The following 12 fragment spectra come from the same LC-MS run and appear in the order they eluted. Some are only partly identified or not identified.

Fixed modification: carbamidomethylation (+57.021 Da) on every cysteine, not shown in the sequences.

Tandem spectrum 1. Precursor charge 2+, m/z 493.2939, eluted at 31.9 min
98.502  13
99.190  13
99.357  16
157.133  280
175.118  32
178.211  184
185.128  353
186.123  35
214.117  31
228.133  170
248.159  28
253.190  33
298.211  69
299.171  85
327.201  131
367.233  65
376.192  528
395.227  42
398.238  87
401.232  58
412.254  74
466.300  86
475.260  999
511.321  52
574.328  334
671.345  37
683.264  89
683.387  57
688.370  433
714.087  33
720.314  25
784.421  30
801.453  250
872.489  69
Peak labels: 175.118 (y1+), 376.192 (y4+), 475.260 (y5+), 574.328 (y6+), 688.370 (y7+), 801.453 (y8+), 401.232 (y8++), 872.489 (y9+), 185.128 (b2+), 298.211 (b3+), 412.254 (b4+), 511.321 (b5+), 671.345 (y7-NH3+), 784.421 (y8-NH3+), 395.227 (b4-NH3+), 157.133 (a2+), 186.123 (int NV-CO), 214.117 (int NV), 228.133 (int LN), 299.171 (int ALN), 327.201 (int LNV), 398.238 (int ALNV)
Peptide matches:
- LALNVVGSGR (0.99)
Mass error: +1.6 ppm

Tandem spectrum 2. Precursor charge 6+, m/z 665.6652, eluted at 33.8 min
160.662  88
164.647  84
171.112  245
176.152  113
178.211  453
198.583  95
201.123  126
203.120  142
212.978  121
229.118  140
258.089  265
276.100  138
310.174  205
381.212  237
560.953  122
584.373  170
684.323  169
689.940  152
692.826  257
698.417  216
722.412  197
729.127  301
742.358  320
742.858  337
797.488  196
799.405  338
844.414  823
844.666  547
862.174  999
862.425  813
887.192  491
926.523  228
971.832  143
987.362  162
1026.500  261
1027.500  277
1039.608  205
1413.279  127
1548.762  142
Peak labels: 584.373 (y6+), 698.417 (y7+), 797.488 (y8+), 926.523 (y9+), 1039.608 (y10+), 722.412 (y14++), 171.112 (b2+), 1548.762 (y28-H2O++), 742.358 (b9-H2O+)
Peptide matches:
- VAGSMVASGDMAHATHPNYPERHEPGHLIEVNAGPVLK (0.60)
- other (0.40)

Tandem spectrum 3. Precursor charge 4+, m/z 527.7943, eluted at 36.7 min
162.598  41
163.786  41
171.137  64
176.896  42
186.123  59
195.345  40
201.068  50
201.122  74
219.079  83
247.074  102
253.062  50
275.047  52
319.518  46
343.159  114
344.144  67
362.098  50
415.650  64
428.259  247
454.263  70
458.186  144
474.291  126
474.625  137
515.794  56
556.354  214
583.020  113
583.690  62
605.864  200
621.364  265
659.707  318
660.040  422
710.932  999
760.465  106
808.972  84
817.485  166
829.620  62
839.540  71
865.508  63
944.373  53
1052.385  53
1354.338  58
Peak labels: 186.123 (y3++), 428.259 (y4+), 556.354 (y5+), 839.540 (y8+), 605.864 (y11++), 710.932 (y13++), 474.291 (y13+++), 760.465 (y14++), 817.485 (y15++), 583.020 (y16+++), 621.364 (y17+++), 659.707 (y18+++), 247.074 (b2+), 362.098 (b3+), 808.972 (y15-NH3++), 865.508 (y16-NH3++), 219.079 (a2+), 343.159 (int DIN), 344.144 (int DDI), 454.263 (int PIKD), 458.186 (int DDIN), 474.625 (y13+++ isotope), 660.040 (y18+++ isotope)
Peptide matches:
- MDDINVPIKDQGIIKGPVR (0.99)
Mass error: +1.0 ppm

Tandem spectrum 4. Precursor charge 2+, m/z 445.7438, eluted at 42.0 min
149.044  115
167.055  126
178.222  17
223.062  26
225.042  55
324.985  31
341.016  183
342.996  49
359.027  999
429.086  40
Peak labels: no ion series assigned
Peptide matches:
- M[+15.9949]LWSLPK (0.60)
- other (0.40)

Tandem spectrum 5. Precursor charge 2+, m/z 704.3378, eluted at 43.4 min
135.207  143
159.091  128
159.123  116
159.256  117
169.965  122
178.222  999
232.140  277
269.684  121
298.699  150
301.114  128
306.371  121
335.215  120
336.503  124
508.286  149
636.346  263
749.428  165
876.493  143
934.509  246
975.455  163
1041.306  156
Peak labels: 232.140 (y2+), 508.286 (y4+), 636.346 (y5+), 749.428 (y6+), 934.509 (y8+), 301.114 (int DGQ), 159.091 (Imm-W)
Peptide matches:
- WGDDGQLQYLGR (0.90)
Mass error: +2.3 ppm

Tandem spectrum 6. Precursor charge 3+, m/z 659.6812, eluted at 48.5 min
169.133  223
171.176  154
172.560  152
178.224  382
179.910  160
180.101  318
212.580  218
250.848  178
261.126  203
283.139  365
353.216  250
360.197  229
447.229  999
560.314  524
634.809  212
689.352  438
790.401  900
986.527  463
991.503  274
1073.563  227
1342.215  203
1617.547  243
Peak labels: 360.197 (y3+), 447.229 (y4+), 560.314 (y5+), 689.352 (y6+), 790.401 (y7+), 986.527 (y9+), 1073.563 (y10+), 991.503 (b9+), 353.216 (b4-H2O+)
Peptide matches:
- LGVTIYEQSPVTEISQGR (0.90)
Mass error: +0.2 ppm

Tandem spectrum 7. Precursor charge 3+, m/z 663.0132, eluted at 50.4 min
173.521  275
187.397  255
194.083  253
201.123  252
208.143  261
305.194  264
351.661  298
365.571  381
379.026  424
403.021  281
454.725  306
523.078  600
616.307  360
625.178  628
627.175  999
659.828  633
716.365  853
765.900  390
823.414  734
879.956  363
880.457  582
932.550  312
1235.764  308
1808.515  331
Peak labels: 616.307 (y11++), 659.828 (y12++), 716.365 (y13++), 765.900 (y14++), 823.414 (y15++), 879.956 (y16++), 201.123 (a2+), 880.457 (y16++ isotope)
Peptide matches:
- EVLDVISGELASTRPMNR (0.90)
Mass error: -1.3 ppm

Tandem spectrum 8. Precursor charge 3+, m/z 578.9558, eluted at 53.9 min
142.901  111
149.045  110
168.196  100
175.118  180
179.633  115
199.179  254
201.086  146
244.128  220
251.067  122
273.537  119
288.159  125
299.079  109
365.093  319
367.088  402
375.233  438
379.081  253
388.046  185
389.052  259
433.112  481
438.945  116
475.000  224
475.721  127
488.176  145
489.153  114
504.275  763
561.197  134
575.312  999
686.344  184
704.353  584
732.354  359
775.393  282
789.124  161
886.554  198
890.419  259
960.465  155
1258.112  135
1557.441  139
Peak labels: 175.118 (y1+), 375.233 (y3+), 504.275 (y4+), 575.312 (y5+), 288.159 (y5++), 704.353 (y6+), 775.393 (y7+), 890.419 (y8+), 732.354 (b6+), 960.465 (b8+), 244.128 (y4-NH3++), 686.344 (y6-H2O+), 199.179 (a2+), 201.086 (int AE)
Peptide matches:
- LIENFDIDAEAESLR (0.99)
Mass error: -0.9 ppm

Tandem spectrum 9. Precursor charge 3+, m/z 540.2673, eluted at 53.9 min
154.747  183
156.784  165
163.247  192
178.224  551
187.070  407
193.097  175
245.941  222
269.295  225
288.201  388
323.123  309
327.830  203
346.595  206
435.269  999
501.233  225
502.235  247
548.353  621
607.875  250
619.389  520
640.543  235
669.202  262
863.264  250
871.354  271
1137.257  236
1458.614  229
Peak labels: 288.201 (y2+), 435.269 (y3+), 548.353 (y4+), 619.389 (y5+), 871.354 (b8+)
Peptide matches:
- [-17.0265]-QSGEWKDGEALFLR (0.90)
Mass error: +0.8 ppm

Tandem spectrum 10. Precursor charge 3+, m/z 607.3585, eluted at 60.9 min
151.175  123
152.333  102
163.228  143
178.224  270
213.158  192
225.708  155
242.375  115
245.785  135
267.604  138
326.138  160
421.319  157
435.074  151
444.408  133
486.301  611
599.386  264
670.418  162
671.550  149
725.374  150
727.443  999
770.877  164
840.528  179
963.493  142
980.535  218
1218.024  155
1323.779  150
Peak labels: 486.301 (y4+), 599.386 (y5+), 670.418 (y6+), 727.443 (y7+), 840.528 (y8+), 213.158 (b2+), 980.535 (b10+)
Peptide matches:
- LVTPLAQDAALGALPTLR (0.90)
Mass error: -1.7 ppm

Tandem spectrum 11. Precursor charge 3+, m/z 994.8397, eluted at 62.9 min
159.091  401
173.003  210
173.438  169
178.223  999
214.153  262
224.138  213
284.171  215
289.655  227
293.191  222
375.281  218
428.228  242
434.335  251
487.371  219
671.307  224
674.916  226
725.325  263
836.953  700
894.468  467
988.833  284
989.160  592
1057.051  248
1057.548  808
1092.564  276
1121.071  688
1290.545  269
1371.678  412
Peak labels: 836.953 (y17++), 894.468 (y18++), 1057.051 (y21++), 1092.564 (y22++), 1121.071 (y23++), 428.228 (b3+), 671.307 (b5+), 224.138 (b2-H2O+), 725.325 (b6-NH3+), 214.153 (a2+), 988.833 (precursor-H2O+++), 989.160 (precursor-NH3+++), 159.091 (Imm-W)
Peptide matches:
- QLWENAGAPEVDPDRFAVVIGTGLGGGEK (0.90)
Mass error: +3.0 ppm

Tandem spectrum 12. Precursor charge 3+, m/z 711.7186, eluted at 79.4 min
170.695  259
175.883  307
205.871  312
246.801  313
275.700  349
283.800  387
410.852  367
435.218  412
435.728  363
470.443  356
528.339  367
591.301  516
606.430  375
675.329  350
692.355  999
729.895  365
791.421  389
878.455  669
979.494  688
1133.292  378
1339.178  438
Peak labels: 435.218 (y5+), 591.301 (y7+), 692.355 (y8+), 791.421 (y9+), 878.455 (y10+), 979.494 (y11+), 729.895 (y16++), 675.329 (b6+)
Peptide matches:
- EIDVAFPLGVLTSVTGVSGSGK (0.90)
Mass error: -1.2 ppm

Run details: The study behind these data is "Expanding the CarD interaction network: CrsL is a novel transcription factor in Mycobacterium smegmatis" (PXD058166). Material from Mycolicibacterium smegmatis was analysed. Anti-FLAG M2 resin immunoprecipitation from lysates, elution with 3x FLAG peptide, tryptic digestion; nanoLC on Acclaim PepMap100 50 cm column coupled to Orbitrap Fusion Lumos, label-free. Recorded for this sample: material: cells; genotype: ApeB-FLAG; treatment: anhydrotetracycline induction; dose: 10 ng/mL anhydrotetracycline; time: exponential phase (6 h); medium: Middlebrook 7H9 with 0.2% glycerol and 0.05% Tween 80; extract: anti-FLAG immunoprecipitation eluate. The protease used was trypsin. Instrument = Orbitrap Fusion Lumos; fragmentation = HCD.